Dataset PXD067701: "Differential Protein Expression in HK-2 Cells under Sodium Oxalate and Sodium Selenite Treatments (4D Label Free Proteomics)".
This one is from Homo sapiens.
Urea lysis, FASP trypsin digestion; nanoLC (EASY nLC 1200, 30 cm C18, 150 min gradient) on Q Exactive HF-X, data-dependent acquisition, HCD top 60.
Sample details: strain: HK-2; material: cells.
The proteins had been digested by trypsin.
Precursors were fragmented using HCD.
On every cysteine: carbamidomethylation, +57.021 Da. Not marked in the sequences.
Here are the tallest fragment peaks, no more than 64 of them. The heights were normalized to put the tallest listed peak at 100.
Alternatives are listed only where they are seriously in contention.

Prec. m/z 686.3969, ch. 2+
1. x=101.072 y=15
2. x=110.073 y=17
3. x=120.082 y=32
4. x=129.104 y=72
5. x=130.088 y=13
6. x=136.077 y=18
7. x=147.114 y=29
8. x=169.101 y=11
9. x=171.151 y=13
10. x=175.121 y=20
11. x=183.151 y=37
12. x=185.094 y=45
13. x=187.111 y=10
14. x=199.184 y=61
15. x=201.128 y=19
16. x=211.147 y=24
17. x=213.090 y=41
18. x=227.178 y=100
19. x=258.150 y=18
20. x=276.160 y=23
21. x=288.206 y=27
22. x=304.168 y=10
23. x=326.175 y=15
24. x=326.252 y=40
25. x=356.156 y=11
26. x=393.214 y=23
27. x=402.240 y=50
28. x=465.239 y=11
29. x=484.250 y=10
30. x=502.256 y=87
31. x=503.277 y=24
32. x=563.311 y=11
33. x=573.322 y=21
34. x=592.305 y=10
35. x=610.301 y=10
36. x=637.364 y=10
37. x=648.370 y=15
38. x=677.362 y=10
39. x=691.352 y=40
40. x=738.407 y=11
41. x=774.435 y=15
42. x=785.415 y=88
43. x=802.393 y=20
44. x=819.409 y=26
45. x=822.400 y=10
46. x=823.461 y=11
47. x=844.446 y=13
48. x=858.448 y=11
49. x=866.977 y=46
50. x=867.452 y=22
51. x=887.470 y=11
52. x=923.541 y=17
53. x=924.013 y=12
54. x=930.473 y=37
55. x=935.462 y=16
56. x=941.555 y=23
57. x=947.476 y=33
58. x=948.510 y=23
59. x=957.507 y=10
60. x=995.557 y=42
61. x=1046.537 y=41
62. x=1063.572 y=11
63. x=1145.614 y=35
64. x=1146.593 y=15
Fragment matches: 147.114 y1 +K; 402.240 y4 +PSA; 691.352 y7 +GMT; 819.409 y8 +Q; 947.476 y9 +Q; 1046.537 y10 +V; 1145.614 y11 +V; 227.178 b2 +LI; 326.252 b3 +V; 129.104 y1-H2O; 130.088 y1-NH3; 201.128 y2-NH3; 802.393 y8-NH3; 465.239 y9-H2O²⁺; 199.184 a2; 101.072 imm(Q)
Suggested sequence: LIVVQQGMTPSAK 99%
Modified residues: none | Explained intensity: 37% | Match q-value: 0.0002 | Organism: Homo sapiens | Peptide ends: one end was not made by the enzyme | Order taken from the database: G7-T9, P10-A12